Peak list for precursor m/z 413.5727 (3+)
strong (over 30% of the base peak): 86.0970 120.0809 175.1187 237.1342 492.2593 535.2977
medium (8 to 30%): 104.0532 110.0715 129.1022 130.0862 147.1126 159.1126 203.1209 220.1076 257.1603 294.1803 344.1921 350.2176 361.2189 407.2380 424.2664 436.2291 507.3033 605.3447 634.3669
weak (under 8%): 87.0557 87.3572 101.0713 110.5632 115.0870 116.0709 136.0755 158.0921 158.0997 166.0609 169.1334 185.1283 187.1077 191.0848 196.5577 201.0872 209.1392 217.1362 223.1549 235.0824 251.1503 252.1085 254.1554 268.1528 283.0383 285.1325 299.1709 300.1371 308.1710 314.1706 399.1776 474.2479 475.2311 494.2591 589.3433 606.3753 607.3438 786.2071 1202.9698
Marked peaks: 492.2593 y4; 86.0970 immonium L/I; 237.1342 b2; 535.2977 b5; 175.1187 y1; 110.0715 immonium H; 104.0532 immonium M; 361.2189 y3; 605.3447 y5; 634.3669 b6; 350.2176 b3; 507.3033 a5; 436.2291 internal HIGQ; 159.1126 internal SV-28; 344.1921 y3-17; 407.2380 b4; 257.1603 y2-17; 223.1549 internal HI-28; 299.1709 internal IGQ; 158.0921 y1-17; 251.1503 internal HI; 475.2311 y4-17; 606.3753 a6; 101.0713 immonium Q; 474.2479 y4-18; 268.1528 b5^2; 187.1077 internal SV; 209.1392 a2; 308.1710 internal HIG
ID: VHIGQVIMSVR
How sure: 99%
PTMs: none
Molecular formula: C54H95N17O14S
Theoretical neutral mass: 1237.6965 Da
Precursor error: -0.2 ppm
Explained intensity: 69%
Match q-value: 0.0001
Source protein: Ribosomal protein L10 (RPL10L, A0A671XXB7)
Protein's organism: Sparus aurata
Precursor neutral mass: 1237.696 Da
Order not shown by the fragments: V1-H2, S9-V10

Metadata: Sampled organism(s): Sparus aurata. Conditions of this sample: material: liver; trial: overcrowding; time: 54 days. Digest: trypsin. Which instrument? Q Exactive.